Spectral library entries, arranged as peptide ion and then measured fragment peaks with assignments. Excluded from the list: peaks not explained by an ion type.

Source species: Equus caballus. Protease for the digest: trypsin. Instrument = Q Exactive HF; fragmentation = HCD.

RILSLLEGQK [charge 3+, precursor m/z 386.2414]
#1 84.045/49 Imm-E-H2O
#2 84.082/76 Imm-K-NH3
#3 86.097/999 Imm-L/I
#4 101.072/37 Imm-Q
#5 102.056/41 Imm-E
#6 129.103/123 y1-H2O
#7 130.087/53 y1-NH3
#8 147.113/111 y1
#9 186.088/35 internal GQ
#10 215.140/43 internal LE-CO
#11 243.135/30 internal LE
#12 258.146/37 y2-NH3
#13 270.193/37 b2
#14 287.663/25 y5++
#15 332.194/106 y3
#16 383.278/41 b3
#17 442.315/32 a4
#18 443.227/79 y4-H2O
#19 452.300/108 b4-H2O
#20 461.238/158 y4
#21 470.311/187 b4
#22 555.400/142 a5
#23 565.384/22 b5-H2O
#24 574.323/110 y5
#25 583.395/218 b5
#26 696.480/23 b6
Match confidence: near certain, 99%

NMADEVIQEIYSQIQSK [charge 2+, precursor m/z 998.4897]
#1 218.097/448 a2
#2 234.146/253 y2
#3 240.099/188 internal QE-H2O
#4 246.092/723 b2
#5 258.111/296 internal QE
#6 316.115/202 internal ADE
#7 317.129/379 b3
#8 362.206/318 y3
#9 432.157/246 b4
#10 475.291/313 y4
#11 561.200/447 b5
#12 660.266/470 b6
#13 690.382/582 y6
#14 853.445/752 y7
#15 966.529/450 y8
#16 1095.573/541 y9
#17 1206.603/364 y10-NH3
#18 1223.632/749 y10
#19 1336.718/999 y11
#20 1435.783/281 y12
#21 1679.865/211 y14
Match confidence: near certain, 99%

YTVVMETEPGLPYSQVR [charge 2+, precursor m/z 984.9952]
#1 136.077/64 Imm-Y
#2 173.129/28 internal TV-CO
#3 175.120/99 y1
#4 201.124/39 internal TV
#5 247.109/112 b2-H2O
#6 261.092/32 internal ME
#7 265.119/65 b2
#8 300.194/33 internal TVV
#9 346.178/212 b3-H2O
#10 364.189/91 b3
#11 435.263/49 a4
#12 463.258/68 b4
#13 749.397/279 y6
#14 806.373/30 b7-H2O
#15 919.503/46 y8
#16 935.417/32 b8-H2O
#17 1016.557/999 y9
#18 1145.601/157 y10
#19 1246.649/256 y11
#20 1357.682/35 y12-H2O
#21 1375.690/204 y12
#22 1488.724/29 y13-H2O
#23 1506.733/296 y13
#24 1605.800/82 y14
Match confidence: near certain, 99%

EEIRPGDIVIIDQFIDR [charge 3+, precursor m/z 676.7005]
#1 175.120/372 y1
#2 185.166/210 internal IV-CO
#3 213.161/219 internal IV
#4 215.140/217 internal EI-CO
#5 243.135/306 internal EI
#6 550.302/275 y4
#7 678.361/441 y5
#8 779.369/222 b7-H2O
#9 793.388/999 y6
#10 797.382/580 b7
#11 892.460/206 b8-H2O
#12 906.472/897 y7
#13 910.467/762 b8
#14 981.539/277 a9
#15 991.528/171 b9-H2O
#16 1009.536/902 b9
#17 1019.555/616 y8
#18 1122.624/365 b10
Match confidence: near certain, 99%

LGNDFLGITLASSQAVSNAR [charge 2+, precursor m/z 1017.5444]
#1 171.114/120 b2
#2 175.120/196 y1
#3 215.140/95 internal IT
#4 216.099/104 internal SQ
#5 284.198/109 internal LGI
#6 359.196/162 internal LASS
#7 360.195/142 y3
#8 400.183/147 b4
#9 447.232/153 y4
#10 530.227/108 b5-NH3
#11 547.253/127 b5
#12 660.332/98 b6
#13 832.436/129 y8
#14 919.465/361 y9
#15 990.500/479 y10
#16 1103.586/350 y11
#17 1204.635/999 y12
#18 1317.725/211 y13
#19 1374.742/959 y14
#20 1487.821/348 y15
Match confidence: near certain, 99%